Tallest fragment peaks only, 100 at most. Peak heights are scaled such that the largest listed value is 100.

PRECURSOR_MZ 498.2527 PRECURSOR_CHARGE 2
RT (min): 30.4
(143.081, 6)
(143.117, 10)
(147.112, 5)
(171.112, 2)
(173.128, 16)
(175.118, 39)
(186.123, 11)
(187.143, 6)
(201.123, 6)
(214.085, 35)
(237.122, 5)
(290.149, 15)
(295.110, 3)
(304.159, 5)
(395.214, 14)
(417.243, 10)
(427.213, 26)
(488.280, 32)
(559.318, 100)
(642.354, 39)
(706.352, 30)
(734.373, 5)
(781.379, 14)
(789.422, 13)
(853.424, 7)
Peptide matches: {"AAFM[Oxidation]AAIQ[Deamidated]R": "99%"}
Mods: oxidation on M4 and deamidation on Q8
Elemental formula: C43H70N12O13S
Theoretical neutral mass: 994.4906 Da
Share of listed intensity explained: 75%
Backbone bonds with an ion: 7 of 8
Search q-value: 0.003
Measured neutral mass: 994.491 Da
Labelled peaks: 559.318 [y5+] | 175.118 [y1+] | 642.354 [y6-CH4SO+] | 488.280 [y4+] | 706.352 [y6+] | 427.213 [y7++] | 290.149 [b3+] | 395.214 [y7-CH4SO++] | 789.422 [y7-CH4SO+] | 417.243 [y3+] | 853.424 [y7+] | 143.081 [b2+] | 304.159 [y2+] | 295.110 [int FM[Oxidation]]

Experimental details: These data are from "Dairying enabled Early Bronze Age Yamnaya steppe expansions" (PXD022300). The sample: organism: Homo sapiens; material: dental calculus (ancient). The digest was prepared with trypsin. The spectra were recorded on Q Exactive HF.